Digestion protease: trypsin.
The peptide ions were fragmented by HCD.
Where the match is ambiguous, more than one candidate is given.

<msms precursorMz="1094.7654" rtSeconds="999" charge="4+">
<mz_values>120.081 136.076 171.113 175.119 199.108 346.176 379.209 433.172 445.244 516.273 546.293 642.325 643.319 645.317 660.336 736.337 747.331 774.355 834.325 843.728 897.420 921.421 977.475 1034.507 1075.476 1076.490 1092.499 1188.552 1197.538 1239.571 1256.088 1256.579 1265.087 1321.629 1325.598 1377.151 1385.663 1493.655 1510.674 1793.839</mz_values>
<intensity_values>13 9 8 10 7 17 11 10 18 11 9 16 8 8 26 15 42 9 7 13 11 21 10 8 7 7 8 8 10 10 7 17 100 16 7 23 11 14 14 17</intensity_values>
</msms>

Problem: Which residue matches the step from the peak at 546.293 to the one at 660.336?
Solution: They sit 114.043 apart, and that matches asparagine (N) (residue mass 114.043).

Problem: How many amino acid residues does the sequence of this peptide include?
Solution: 39 amino acid residues.

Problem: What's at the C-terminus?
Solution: R, arginine.

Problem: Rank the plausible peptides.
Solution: TPFVTNPGYDTENGIQLPGTSHQQPSVGQQM(diox)IFEEHGFR
Est. probability: 85%

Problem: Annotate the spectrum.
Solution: 1265.087 is y22++ | 747.331 is y12-NH3++ | 660.336 is b6 | 1377.151 is y24-NH3++ | 921.421 is y7 | 445.244 is b4 | 346.176 is b3 | 1793.839 is y15 | 1256.579 is y22-NH3++ | 642.325 is b6-H2O | 1321.629 is y23++ | 1493.655 is b14 | 1510.674 is y12 | 120.081 is Imm-F | 843.728 is y22+++ | 379.209 is y3 | 1385.663 is y24++ | 897.420 is y15++ | 516.273 is y4 | 977.475 is b9 | 1197.538 is y9 | 433.172 is internal PGYD | 1239.571 is y33+++ | 175.119 is y1 | 774.355 is y6 | 546.293 is b5 | 136.076 is Imm-Y | 1092.499 is b10 | 1034.507 is y8 | 645.317 is y5 | 171.113 is a2 | 199.108 is b2 | 1325.598 is y10 | 1256.088 is y22-H2O++ | 1075.476 is b10-NH3

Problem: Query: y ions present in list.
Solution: y1, y3, y4, y5, y6, y7, y8, y9, y10, y12, y15, y22, y23, y24 and y33.

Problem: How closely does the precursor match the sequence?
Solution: By calculation the m/z is 1094.7633, which means an error of +1.9 ppm.

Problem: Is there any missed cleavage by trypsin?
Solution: Count: 0.